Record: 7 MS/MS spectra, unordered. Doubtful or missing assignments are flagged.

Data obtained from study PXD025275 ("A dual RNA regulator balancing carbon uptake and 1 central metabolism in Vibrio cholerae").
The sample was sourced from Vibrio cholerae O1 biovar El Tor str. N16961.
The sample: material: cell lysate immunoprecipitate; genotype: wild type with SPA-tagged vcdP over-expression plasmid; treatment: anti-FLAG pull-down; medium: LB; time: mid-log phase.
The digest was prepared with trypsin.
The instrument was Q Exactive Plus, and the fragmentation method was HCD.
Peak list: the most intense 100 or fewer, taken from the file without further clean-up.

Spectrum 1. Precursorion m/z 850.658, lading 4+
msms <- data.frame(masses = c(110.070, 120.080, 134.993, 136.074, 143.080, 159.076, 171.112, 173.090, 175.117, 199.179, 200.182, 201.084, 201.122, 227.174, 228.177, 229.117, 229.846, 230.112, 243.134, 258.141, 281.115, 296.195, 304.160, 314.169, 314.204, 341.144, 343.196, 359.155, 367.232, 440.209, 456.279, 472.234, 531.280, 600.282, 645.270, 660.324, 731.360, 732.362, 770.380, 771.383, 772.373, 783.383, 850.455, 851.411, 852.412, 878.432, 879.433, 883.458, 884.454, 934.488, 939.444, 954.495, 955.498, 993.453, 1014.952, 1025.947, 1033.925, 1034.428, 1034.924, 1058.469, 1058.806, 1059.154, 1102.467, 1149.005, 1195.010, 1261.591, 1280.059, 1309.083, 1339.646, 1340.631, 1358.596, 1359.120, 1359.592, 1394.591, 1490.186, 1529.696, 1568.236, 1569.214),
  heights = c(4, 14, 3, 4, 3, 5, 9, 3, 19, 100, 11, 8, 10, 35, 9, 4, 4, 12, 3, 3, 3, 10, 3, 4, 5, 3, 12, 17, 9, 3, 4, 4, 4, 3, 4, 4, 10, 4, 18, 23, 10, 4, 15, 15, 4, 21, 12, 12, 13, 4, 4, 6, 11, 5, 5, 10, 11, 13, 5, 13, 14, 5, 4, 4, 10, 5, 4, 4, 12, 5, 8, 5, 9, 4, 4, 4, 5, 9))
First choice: IISAAEVTGAVAIHPGYGFLSENADFAEQVER plus a calcium ion in place of two protons (+37.947 Da), site not determined (40%)
Marked peaks: 110.07 = imm. H | 120.08 = imm. F | 136.07 = imm. Y | 143.08 = internal-AA | 159.08 = internal-SA | 171.11 = internal-AV | 173.09 = internal-AE-28 | 175.12 = y1 | 199.18 = a2 | 200.18 = a2 isotope | 201.08 = internal-AE | 201.12 = internal-IS | 227.17 = b2 | 228.18 = b2 isotope | 229.12 = internal-EV | 230.11 = internal-SAA | 258.14 = internal-VTG | 296.20 = b3-18 | 304.16 = y2 | 314.20 = b3 | 343.20 = internal-ISAA | 359.16 = internal-SAAE | 367.23 = b4-18 | 456.28 = b5 | 531.28 = y4 | 660.32 = y5 | 731.36 = y6 | 732.36 = y6 isotope | 878.43 = y7 | 879.43 = y7 isotope | 993.45 = y8 | 1033.93 = y18^2 | 1034.43 = y18^2 isotope | 1034.92 = y18^2 2nd isotope | 1058.47 = y30^3 | 1058.81 = y30^3 isotope | 1102.47 = y19^2 | 1261.59 = b25^2 | 1358.60 = y25^2 | 1490.19 = b29-18^2

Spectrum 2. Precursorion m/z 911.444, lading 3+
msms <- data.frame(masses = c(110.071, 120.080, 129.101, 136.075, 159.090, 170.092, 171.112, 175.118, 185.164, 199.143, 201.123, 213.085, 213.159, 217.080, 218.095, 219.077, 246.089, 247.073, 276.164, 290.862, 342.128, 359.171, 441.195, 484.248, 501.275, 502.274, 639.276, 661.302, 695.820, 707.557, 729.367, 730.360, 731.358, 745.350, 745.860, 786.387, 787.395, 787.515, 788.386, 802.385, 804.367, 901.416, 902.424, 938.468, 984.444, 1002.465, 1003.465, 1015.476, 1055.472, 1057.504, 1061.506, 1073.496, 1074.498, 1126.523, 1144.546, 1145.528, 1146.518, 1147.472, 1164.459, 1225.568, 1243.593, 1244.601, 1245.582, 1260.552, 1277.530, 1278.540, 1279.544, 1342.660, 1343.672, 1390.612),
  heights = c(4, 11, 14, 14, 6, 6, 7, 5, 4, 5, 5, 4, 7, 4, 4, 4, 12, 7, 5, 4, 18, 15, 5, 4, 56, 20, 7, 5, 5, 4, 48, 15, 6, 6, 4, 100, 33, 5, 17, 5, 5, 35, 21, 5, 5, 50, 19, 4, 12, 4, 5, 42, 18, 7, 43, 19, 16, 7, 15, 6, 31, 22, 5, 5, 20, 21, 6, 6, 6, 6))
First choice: NMITGAAQ(+0.98)M(+15.99)DGGILVVAATDGPMPQTR (85%) / N(+0.98)MITGAAQM(+15.99)DGGILVVAATDGPMPQTR (5%)
Monoisotopic mass: 2731.2979 Da
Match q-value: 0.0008
Order not shown by the fragments: N1-M2, T4-G12, P22-M23, P24-Q25
Marked peaks (top candidate): 171.11 = internal-GI | 175.12 = y1 | 185.16 = internal-LV-28 | 199.14 = internal-VV | 213.16 = internal-LV | 217.08 = internal-TD | 218.10 = a2 | 246.09 = b2 | 276.16 = y2 | 359.17 = b3 | 484.25 = y4-17 | 501.28 = y4 | 502.27 = y4 isotope | 729.37 = y6 | 786.39 = y7 | 787.40 = y7 isotope | 901.42 = y8 | 902.42 = y8 isotope | 984.44 = y9-18 | 1002.47 = y9 | 1003.47 = y9 isotope | 1055.47 = y10-18 | 1073.50 = y10 | 1074.50 = y10 isotope | 1126.52 = y11-18 | 1144.55 = y11 | 1164.46 = b12 | 1225.57 = y12-18 | 1243.59 = y12 | 1244.60 = y12 isotope | 1277.53 = b13 | 1278.54 = b13 isotope | 1279.54 = b13 2nd isotope | 1342.66 = y13 | 1343.67 = y13 isotope | 1390.61 = b14

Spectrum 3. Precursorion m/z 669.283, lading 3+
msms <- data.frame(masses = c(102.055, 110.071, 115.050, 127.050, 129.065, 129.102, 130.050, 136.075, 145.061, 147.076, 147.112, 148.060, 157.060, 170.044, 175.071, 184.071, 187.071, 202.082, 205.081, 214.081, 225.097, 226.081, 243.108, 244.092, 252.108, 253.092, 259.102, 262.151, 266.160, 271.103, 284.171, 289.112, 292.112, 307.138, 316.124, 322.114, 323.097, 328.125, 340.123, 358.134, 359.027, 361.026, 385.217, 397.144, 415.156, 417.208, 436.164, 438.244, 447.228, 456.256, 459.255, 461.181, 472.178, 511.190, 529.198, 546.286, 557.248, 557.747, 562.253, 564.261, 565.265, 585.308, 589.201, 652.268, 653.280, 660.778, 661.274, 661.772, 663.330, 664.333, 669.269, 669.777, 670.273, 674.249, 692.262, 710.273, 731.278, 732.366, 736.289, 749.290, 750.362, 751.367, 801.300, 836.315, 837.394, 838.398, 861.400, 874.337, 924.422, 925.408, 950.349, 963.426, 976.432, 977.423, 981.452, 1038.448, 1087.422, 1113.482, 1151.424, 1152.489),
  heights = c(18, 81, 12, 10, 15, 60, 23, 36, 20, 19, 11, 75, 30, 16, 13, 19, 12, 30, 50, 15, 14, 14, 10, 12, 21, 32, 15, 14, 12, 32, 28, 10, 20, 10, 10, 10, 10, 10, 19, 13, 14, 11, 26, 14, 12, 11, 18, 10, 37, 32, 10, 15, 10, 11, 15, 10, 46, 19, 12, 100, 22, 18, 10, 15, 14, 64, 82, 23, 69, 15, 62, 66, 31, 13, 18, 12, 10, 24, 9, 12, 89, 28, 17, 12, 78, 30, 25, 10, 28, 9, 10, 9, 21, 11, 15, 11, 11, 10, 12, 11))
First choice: GGSSSGGGYGSGGGGSSSVKGSSGE (99%)
Monoisotopic mass: 2004.8257 Da
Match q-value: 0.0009
Order not shown by the fragments: S5-Y9, G10-G14, G21-S22
Marked peaks: 102.06 = imm. E | 115.05 = b2 | 127.05 = internal-GS-18 | 130.05 = y1-18 | 136.08 = imm. Y | 145.06 = internal-GS | 147.08 = internal-SS-28 | 148.06 = y1 | 157.06 = internal-SS-18 | 175.07 = internal-SS | 184.07 = b3-18 | 187.07 = y2-18 | 202.08 = b3 | 205.08 = y2 | 259.10 = internal-SGGG | 271.10 = b4-18 | 289.11 = b4 | 292.11 = y3 | 358.13 = b5-18 | 415.16 = b6-18 | 436.16 = y5 | 472.18 = b7-18 | 529.20 = b8-18 | 564.26 = y6 | 565.27 = y6 isotope | 663.33 = y7 | 664.33 = y7 isotope | 692.26 = b9-18 | 710.27 = b9 | 749.29 = b10-18 | 750.36 = y8 | 751.37 = y8 isotope | 836.32 = b11-18 | 837.39 = y9 | 838.40 = y9 isotope | 924.42 = y10 | 950.35 = b13-18 | 963.43 = y11-18 | 981.45 = y11 | 1151.42 = b16-18

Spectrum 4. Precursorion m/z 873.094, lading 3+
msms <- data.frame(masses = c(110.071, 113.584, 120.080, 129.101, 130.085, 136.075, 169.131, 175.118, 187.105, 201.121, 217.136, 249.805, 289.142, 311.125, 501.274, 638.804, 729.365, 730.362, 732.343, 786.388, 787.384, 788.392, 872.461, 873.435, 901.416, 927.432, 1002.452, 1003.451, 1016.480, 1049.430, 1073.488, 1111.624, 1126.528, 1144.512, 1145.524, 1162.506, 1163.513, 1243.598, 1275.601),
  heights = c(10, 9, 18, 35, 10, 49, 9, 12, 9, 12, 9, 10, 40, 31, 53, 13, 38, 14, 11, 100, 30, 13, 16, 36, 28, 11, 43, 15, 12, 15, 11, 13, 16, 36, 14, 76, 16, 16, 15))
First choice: M(+15.99)ITGAAQMDGGILVVAATDGPMPQTR (45%) / MITGAAQM(+15.99)DGGILVVAATDGPMPQTR (40%)
Marked peaks (top candidate): 175.12 = y1 | 501.27 = y4 | 729.37 = y6 | 730.36 = y6 isotope | 786.39 = y7 | 901.42 = y8 | 1002.45 = y9 | 1003.45 = y9 isotope | 1049.43 = b11 | 1073.49 = y10 | 1126.53 = y11-18 | 1144.51 = b12-18 | 1145.52 = b12-18 isotope | 1162.51 = b12 | 1163.51 = b12 isotope | 1243.60 = y12 | 1275.60 = b13

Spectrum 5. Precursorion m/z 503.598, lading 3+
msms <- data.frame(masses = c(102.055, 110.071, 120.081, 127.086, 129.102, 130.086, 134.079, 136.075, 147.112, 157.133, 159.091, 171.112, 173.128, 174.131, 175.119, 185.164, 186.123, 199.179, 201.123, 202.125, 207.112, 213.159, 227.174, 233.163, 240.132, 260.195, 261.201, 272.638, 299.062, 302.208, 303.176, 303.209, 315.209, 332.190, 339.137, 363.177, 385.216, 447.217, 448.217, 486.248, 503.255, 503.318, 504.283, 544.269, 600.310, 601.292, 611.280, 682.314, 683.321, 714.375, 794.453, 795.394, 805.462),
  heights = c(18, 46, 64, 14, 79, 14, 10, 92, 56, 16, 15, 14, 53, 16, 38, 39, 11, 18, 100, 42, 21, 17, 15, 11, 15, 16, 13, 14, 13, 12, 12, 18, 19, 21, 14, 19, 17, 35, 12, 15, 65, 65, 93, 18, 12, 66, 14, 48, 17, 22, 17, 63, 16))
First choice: KGDFYALLGPN(+0.98)GAGK (98%)
Monoisotopic mass: 1507.7671 Da
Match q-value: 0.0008
Order not shown by the fragments: K1-G2, D3-Y5, G12-G14
Marked peaks: 120.08 = imm. F | 129.10 = y1-18 | 130.09 = y1-17 | 136.08 = imm. Y | 147.11 = y1 | 171.11 = internal-LG | 186.12 = b2 | 199.18 = internal-LL-28 | 227.17 = internal-LL | 272.64 = y6^2 | 332.19 = y4 | 447.22 = y5 | 448.22 = y5 isotope | 544.27 = y6 | 601.29 = y7 | 611.28 = b5 | 682.31 = b6 | 683.32 = b6 isotope | 714.38 = y8 | 795.39 = b7

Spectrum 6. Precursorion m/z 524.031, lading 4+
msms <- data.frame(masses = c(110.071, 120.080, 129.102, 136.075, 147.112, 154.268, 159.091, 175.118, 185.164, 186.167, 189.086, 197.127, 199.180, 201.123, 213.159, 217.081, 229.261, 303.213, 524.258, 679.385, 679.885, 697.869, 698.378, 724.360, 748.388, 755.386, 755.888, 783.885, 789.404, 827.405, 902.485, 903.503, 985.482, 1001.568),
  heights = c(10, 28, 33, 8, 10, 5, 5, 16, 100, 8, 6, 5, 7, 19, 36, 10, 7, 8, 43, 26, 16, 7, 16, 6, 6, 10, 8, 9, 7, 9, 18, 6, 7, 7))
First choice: LVINSGN(+0.98)GAAGHVIDELEKR (95%)
Monoisotopic mass: 2092.0913 Da
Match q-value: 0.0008
Order not shown by the fragments: L1-V2, I3-N4, G8-H12, D15-E18
Marked peaks: 110.07 = imm. H | 175.12 = y1 | 185.16 = a2 | 186.17 = a2 isotope | 213.16 = b2 | 303.21 = y2 | 697.87 = y13^2 | 755.39 = y14^2 | 755.89 = y14^2 isotope | 783.89 = y15^2 | 789.40 = y6 | 827.41 = y16^2 | 902.49 = y7 | 1001.57 = y8

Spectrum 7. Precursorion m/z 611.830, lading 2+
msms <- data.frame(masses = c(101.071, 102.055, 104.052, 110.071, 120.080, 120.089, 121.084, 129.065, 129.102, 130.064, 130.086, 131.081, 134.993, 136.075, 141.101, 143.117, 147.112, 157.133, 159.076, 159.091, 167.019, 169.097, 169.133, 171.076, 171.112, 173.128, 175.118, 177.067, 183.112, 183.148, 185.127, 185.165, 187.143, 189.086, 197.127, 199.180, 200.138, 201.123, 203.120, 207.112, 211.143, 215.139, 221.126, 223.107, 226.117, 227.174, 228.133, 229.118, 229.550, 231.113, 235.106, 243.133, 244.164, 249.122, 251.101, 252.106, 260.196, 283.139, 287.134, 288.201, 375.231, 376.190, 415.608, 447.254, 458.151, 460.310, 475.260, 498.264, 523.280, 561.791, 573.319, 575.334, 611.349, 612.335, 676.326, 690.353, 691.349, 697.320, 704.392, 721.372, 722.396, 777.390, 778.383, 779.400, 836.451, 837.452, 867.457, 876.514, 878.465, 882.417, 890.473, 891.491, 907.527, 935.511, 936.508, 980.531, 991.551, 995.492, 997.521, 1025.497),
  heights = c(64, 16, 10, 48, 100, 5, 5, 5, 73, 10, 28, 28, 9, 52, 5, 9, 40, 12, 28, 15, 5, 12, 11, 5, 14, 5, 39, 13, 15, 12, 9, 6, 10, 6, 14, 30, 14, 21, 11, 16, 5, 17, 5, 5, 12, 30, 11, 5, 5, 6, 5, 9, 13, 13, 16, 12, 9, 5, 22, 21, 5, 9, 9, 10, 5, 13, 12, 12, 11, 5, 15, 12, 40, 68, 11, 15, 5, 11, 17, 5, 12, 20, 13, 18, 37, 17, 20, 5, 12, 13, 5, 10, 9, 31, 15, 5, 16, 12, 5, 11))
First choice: SAQVNFDSLLK at M+1 (99%)
Monoisotopic mass: 1220.6401 Da
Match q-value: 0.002
Order not shown by the fragments: S1-A2, S8-L9
Marked peaks: 101.07 = imm. Q | 120.08 = imm. F | 121.08 = imm. F isotope | 129.10 = y1-18 | 130.09 = y1-17 | 131.08 = a2 | 147.11 = y1 | 159.08 = b2 | 260.20 = y2 | 287.13 = b3 | 460.31 = y4 | 523.28 = y9-18^2 | 575.33 = y5 | 704.39 = y6-18 | 722.40 = y6 | 836.45 = y7 | 837.45 = y7 isotope | 935.51 = y8 | 936.51 = y8 isotope